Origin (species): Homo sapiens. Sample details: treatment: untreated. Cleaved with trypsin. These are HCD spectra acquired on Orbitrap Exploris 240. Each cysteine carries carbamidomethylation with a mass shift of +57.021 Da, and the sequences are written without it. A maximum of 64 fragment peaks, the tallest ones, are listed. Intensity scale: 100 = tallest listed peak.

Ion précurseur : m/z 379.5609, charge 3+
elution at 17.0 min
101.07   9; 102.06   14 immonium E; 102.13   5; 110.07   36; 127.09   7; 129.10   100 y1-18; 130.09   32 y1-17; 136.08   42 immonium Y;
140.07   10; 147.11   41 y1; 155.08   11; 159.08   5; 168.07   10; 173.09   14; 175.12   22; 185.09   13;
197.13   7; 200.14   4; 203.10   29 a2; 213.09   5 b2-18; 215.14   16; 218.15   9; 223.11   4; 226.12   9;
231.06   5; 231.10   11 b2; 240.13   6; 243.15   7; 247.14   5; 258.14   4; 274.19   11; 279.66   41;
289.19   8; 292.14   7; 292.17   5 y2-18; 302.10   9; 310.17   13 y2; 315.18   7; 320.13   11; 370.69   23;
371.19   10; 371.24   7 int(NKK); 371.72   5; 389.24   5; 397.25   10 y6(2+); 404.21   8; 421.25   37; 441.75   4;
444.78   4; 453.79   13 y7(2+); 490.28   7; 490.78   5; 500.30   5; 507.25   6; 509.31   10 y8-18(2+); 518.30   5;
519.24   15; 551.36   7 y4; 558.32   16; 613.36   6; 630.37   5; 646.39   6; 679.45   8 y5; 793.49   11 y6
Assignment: TEINKKIYK
Estimated confidence: 99%
Elemental formula: C52H89N13O15 | Intensity explained: 43% | Backbone bonds with an ion: 6 of 8 | Protein: Large ribosomal subunit protein uL3 (RPL3, P39023) | Location: 278-286 | Observed mass: 1135.661 Da | Residues whose order the peaks leave open: T1-E2, K6-I7